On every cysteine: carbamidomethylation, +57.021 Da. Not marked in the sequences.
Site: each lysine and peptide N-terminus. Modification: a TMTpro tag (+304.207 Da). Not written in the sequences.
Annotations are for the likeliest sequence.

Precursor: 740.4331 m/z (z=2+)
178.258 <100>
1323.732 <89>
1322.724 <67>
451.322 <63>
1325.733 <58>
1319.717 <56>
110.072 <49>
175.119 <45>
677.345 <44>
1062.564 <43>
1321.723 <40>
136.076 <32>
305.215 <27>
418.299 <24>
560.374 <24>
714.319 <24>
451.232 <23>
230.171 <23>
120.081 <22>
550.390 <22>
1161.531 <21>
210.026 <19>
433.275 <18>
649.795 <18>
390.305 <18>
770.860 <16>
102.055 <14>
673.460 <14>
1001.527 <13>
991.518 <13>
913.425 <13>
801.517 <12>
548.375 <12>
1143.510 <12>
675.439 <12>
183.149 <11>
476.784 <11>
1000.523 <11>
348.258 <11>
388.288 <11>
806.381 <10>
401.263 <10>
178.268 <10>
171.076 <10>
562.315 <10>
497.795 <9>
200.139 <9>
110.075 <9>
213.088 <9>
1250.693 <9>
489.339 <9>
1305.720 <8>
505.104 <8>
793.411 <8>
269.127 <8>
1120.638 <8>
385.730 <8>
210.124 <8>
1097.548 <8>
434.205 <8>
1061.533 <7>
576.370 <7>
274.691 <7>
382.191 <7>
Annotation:
  102.06 imm(E)
  120.08 imm(F)
  175.12 y1
  305.22 cleaved tag
  390.31 a1
  418.30 b1
  434.21 y3-NH3
  451.23 y3
  489.34 b2
  560.37 b3
  673.46 b4
  801.52 b5
  991.52 y8
  1062.56 y9
First choice: IAALQVEFER
Match confidence: 99%
Chemical formula: C61[13C]7H111N15[15N]2O19 | Theoretical neutral mass: 1478.8418 Da | Precursor mass error: +6.7 ppm | Share of listed intensity explained: 22% | Bonds covered: 7 of 9 | Protein's organism: Mus musculus

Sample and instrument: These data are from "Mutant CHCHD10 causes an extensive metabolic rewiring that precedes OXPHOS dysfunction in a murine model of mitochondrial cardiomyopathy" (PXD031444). Taxonomy: Mus musculus. Sample details: material: heart. For digestion, trypsin was used. Precursors were fragmented using HCD; instrument: Orbitrap Fusion Lumos.